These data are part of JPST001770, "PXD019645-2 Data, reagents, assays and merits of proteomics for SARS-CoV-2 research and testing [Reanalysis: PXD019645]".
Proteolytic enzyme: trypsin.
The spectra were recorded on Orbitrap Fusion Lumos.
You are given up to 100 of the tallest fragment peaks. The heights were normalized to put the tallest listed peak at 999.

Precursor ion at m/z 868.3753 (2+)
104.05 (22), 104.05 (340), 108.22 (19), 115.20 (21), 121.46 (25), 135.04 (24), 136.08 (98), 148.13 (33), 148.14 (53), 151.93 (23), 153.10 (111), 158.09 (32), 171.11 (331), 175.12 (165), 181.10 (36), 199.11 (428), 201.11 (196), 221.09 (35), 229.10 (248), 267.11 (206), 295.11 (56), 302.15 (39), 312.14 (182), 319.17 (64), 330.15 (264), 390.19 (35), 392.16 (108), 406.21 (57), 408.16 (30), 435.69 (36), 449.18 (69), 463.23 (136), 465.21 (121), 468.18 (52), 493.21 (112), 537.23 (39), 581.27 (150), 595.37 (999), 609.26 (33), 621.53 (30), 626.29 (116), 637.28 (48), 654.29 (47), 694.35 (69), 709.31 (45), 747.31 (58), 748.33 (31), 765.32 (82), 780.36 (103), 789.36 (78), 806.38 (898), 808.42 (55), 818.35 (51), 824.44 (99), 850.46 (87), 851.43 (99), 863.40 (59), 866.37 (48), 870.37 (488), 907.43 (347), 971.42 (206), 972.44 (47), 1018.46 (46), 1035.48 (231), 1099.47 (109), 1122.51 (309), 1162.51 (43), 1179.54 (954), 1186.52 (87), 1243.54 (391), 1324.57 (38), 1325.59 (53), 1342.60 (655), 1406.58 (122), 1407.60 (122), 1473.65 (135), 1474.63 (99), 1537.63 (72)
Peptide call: TPMYGSQTPM[+15.9949]YGSGSR, firm, 99%
Modified residues: oxidation on M10; Theoretical neutral mass: 1734.7342 Da; Precursor error: +1.1 ppm; Intensity explained: 68%; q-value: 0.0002; Measured neutral mass: 1734.736 Da; Residues whose order the peaks leave open: T1-P2, P9-M10, G14-S15
Annotation:
  104.05 immonium M
  136.08 immonium Y
  158.09 y1-NH3
  171.11 a2
  175.12 y1
  181.10 b2-H2O
  199.11 b2
  302.15 a3
  312.14 b3-H2O
  319.17 y3
  330.15 b3
  392.16 int PMY
  406.21 y4
  408.16 int PM[+15.9949]Y
  435.69 y8^2
  449.18 int PMYG
  463.23 y5
  493.21 b4
  609.26 y6-NH3
  626.29 y6
  747.31 b7-H2O
  765.32 b7
  806.38 y8-CH4SO
  866.37 b8
  870.37 y8
  907.43 y9-CH4SO
  971.42 y9
  1035.48 y10-CH4SO
  1099.47 y10
  1122.51 y11-CH4SO
  1179.54 y12-CH4SO
  1186.52 y11
  1243.54 y12
  1342.60 y13-CH4SO
  1406.58 y13
  1407.60 y13+i
  1473.65 y14-CH4SO
  1537.63 y14